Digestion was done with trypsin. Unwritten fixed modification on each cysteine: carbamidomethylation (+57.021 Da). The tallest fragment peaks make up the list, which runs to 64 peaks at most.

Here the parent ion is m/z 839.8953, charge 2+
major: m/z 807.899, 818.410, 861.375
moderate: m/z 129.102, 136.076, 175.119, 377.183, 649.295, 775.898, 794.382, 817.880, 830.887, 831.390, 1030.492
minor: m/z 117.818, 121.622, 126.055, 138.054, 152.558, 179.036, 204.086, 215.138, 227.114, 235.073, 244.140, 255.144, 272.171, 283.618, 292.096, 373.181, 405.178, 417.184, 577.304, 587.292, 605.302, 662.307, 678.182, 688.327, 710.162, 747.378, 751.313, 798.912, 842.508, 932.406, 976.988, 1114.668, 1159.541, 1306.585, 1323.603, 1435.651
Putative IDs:
  SREFEPDAPNYTPR (prob. 99%)
Modified residues: none
Precursor mass error: +0.8 ppm
Order not shown by the fragments: S1-R2, P6-D7, P9-T12
Explained peaks:
ion	m/z
immonium Y	136.076
y1	175.119
b2-NH3	227.114
b2	244.140
y2-NH3	255.144
y2	272.171
b3	373.181
b5	649.295
y6	747.378
y7	818.410
precursor-H2O++	830.887
precursor-NH3++	831.390
b7	861.375
b8	932.406
y9	1030.492
y10	1159.541
y12	1435.651